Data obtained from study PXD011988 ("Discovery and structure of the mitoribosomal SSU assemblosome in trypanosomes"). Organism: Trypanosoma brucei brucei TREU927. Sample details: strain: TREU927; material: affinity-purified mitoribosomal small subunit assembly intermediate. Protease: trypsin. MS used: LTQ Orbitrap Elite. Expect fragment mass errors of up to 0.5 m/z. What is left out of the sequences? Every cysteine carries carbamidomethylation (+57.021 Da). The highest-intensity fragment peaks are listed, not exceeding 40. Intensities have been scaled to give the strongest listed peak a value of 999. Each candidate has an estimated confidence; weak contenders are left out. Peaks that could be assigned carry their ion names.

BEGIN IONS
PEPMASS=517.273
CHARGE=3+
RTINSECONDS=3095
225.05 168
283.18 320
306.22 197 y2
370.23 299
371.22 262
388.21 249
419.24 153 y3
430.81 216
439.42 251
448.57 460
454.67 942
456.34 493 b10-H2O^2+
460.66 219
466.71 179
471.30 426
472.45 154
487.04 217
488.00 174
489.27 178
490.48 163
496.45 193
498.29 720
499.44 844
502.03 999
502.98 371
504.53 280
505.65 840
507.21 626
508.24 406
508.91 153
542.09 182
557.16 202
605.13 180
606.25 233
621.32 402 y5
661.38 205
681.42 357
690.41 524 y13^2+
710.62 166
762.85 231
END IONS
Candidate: VAPFADAASVTTIMR, fairly high
Monoisotopic mass: 1548.7970 Da; Protein: RNA-editing substrate-binding complex 6 protein domain-containing protein (Tb06.4M18.600, Q584T3); Residues: 546-560; Measured neutral mass: 1548.797 Da; Order not shown by the fragments: V1-A2, P3-V10, M14-R15